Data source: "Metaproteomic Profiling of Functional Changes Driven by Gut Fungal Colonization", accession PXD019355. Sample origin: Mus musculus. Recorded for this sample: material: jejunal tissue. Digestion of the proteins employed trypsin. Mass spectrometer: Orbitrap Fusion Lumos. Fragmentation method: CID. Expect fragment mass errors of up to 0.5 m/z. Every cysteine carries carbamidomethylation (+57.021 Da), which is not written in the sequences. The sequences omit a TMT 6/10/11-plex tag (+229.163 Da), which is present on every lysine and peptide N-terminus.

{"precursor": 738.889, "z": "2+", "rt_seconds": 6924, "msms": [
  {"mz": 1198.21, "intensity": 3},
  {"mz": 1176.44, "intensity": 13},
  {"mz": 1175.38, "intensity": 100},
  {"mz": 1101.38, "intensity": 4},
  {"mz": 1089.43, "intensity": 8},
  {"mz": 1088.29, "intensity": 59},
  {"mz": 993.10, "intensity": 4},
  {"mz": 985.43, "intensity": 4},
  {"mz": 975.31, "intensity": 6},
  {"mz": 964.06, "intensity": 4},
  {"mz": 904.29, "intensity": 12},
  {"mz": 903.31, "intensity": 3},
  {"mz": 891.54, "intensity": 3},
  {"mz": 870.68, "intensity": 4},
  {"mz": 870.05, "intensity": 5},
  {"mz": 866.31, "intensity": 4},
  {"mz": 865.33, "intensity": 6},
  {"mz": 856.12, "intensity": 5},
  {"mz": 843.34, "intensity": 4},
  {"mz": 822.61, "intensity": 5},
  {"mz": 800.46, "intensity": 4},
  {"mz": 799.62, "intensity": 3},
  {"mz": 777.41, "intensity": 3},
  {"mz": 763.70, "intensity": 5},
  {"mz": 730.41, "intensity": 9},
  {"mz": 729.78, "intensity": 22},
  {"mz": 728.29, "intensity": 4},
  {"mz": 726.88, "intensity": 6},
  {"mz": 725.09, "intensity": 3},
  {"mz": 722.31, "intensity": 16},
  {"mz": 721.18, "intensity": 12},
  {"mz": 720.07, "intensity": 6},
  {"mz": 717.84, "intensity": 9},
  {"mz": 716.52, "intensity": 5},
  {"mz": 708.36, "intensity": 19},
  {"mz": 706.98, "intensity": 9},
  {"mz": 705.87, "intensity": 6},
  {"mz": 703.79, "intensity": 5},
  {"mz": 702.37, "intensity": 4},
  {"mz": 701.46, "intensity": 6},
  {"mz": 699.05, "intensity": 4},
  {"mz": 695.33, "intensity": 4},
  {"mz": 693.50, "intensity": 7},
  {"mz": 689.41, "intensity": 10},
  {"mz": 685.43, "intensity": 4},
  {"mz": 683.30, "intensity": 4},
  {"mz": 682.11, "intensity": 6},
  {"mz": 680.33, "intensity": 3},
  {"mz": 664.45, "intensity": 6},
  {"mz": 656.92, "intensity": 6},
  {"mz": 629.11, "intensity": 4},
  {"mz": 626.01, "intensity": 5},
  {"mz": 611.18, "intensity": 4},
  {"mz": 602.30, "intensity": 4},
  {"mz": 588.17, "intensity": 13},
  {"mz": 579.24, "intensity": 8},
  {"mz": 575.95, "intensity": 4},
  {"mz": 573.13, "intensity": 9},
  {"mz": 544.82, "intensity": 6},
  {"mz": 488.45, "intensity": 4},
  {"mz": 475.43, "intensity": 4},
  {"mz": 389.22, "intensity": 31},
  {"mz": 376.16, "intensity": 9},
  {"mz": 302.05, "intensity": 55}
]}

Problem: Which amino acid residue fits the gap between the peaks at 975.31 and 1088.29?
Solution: The observed gap, 112.98, agrees with the residue mass of leucine or isoleucine (L/I), 113.08.

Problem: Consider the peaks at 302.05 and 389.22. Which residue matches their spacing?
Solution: Observed difference: 87.17. Matching residue: serine (S). Residue mass: 87.03.

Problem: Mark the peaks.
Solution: 302.05 -> y2, 389.22 -> y3, 573.13 -> y5, 629.11 -> b4, 904.29 -> b7, 975.31 -> b8, 1088.29 -> b9, 1175.38 -> b10, 611.18 -> b4-H2O, 729.78 -> parent-H2O²⁺, 1089.43 -> b9 M+1

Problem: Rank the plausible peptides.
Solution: AISQSGMALSPW
ID confidence: 0.99
Could also be: none

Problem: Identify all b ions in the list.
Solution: b4, b7, b8, b9 and b10.

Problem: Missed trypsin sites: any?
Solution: The peptide contains none.

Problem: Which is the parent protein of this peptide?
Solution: Bile salt-activated lipase (Cel, Q64285), residues 236 to 247.

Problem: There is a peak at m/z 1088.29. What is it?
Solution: What appears at m/z 1088.29 is b9, namely the first 9 residues (AISQSGMAL), charge 1+.